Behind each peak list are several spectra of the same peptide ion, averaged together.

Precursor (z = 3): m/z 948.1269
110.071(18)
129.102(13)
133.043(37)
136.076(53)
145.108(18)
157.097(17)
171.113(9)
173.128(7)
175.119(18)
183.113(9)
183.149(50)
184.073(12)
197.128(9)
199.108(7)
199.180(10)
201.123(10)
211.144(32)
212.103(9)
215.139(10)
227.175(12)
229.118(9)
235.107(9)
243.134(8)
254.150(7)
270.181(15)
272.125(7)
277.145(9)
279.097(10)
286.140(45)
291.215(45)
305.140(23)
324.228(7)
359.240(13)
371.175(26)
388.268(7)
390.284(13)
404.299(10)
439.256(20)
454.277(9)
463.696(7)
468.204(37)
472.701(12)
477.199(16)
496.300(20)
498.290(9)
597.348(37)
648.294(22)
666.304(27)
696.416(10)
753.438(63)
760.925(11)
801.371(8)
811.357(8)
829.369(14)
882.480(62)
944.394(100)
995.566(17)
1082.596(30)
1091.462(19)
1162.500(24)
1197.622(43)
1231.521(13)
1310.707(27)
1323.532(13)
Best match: [iTRAQ4plex]-C[Carbamidomethyl]YPTYDFAC[Carbamidomethyl]PIIDSIEGVTHALR 99%
Elemental formula: C124[13C]3H192N31[15N]O38S2; Matched intensity: 85%; Backbone bonds with an ion: 19 of 22
What each peak is:
175.119,y(1) +R
359.240,y(3) +AL
496.300,y(4) +H
597.348,y(5) +T
696.416,y(6) +V
753.438,y(7) +G
882.480,y(8) +E
995.566,y(9) +I
498.290,y(9)²⁺
1082.596,y(10) +S
1197.622,y(11) +D
1310.707,y(12) +I
760.925,y(14)²⁺ +PI
305.140,b(1) +[iTRAQ4plex]-C[Carbamidomethyl]
468.204,b(2) +Y
666.304,b(4) +PT
829.369,b(5) +Y
944.394,b(6) +D
1091.462,b(7) +F
1162.500,b(8) +A
648.294,b(4)-H2O
811.357,b(5)-H2O
277.145,a(1)
801.371,a(5)
129.102,GV-CO internal
157.097,GV internal
171.113,PT-CO internal
173.128,SI-CO internal
183.113,SI-H2O internal
183.149,PI-CO internal
199.108,PT internal
199.180,II-CO internal
201.123,SI internal
211.144,PI internal
215.139,IE-CO internal
227.175,II internal
229.118,ID internal
243.134,IE internal
279.097,YD internal
286.140,EGV internal
324.228,PII internal
371.175,C[Carbamidomethyl]PI internal
439.256,PIID internal
477.199,PTYD internal
110.071,H immonium
133.043,C(cam) immonium
136.076,Y immonium
145.108,tag ion

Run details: The sample was taken from Plasmodium falciparum. The experiment used HCD for fragmentation.